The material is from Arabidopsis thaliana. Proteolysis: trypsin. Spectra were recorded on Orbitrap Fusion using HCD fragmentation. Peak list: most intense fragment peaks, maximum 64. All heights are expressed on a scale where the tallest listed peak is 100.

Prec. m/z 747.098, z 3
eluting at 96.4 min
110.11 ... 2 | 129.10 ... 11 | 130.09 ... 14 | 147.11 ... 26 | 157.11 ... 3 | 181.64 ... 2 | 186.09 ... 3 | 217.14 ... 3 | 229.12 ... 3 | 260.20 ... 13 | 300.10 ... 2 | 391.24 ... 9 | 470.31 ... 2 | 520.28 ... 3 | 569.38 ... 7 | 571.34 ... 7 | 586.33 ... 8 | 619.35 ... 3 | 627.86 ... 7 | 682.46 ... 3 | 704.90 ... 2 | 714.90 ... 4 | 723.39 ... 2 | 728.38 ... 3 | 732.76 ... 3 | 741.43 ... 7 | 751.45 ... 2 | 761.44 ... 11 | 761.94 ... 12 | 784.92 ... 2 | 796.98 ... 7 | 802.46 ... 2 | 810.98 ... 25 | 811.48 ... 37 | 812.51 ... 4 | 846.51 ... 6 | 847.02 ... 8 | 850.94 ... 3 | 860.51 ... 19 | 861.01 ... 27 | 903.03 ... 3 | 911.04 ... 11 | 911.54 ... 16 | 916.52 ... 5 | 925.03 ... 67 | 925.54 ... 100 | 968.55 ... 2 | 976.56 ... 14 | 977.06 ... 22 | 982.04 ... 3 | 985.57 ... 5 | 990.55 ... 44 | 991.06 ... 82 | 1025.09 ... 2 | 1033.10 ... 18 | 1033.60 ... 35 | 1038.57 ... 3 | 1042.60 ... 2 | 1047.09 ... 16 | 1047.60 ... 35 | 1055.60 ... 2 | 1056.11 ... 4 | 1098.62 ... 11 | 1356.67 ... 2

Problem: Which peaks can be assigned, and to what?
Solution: 147.11 = y(1)+; 260.20 = y(2)+; 391.24 = y(3)+; 520.28 = y(4)+; 619.35 = y(5)+; 985.57 = y(9)+; 571.34 = y(10)++; 714.90 = y(13)++; 470.31 = b(4)+; 569.38 = b(5)+; 682.46 = b(6)+; 1098.62 = b(10)+; 627.86 = b(11)++; 704.90 = b(13)++; 761.44 = b(14)++; 810.98 = b(15)++; 860.51 = b(16)++; 925.03 = b(17)++; 990.55 = b(18)++; 1047.09 = b(19)++; 129.10 = y(1)-H2O+; 130.09 = y(1)-NH3+; 968.55 = y(9)-NH3+; 1033.10 = y(19)-H2O++; 802.46 = b(15)-NH3++; 916.52 = b(17)-NH3++; 982.04 = b(18)-NH3++; 741.43 = precursor-NH3+++; 229.12 = internal VE; 761.94 = b(14)++ isotope; 811.48 = b(15)++ isotope; 861.01 = b(16)++ isotope; 925.54 = b(17)++ isotope; 991.06 = b(18)++ isotope; 1033.60 = y(19)-H2O++ isotope; 1047.60 = b(19)++ isotope

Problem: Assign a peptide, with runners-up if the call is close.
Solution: RSLLVIETADRPGLVVEMIK
Confidence: 99%
Other possibilities: none

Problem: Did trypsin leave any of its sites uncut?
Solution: The enzyme failed to cut after R1, giving a count of 1.

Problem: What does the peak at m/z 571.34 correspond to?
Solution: The identity of the m/z 571.34 peak is y(10)++: the last 10 residues (RPGLVVEMIK), charge 2+.

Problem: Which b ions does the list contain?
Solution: b4, b5, b6, b10, b11, b13, b14, b15, b16, b17, b18 and b19.

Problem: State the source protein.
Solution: ACT domain-containing protein ACR12 (ACR12, Q9LZ23), residues 222 to 241 (not unique: other genes encoding it, 2).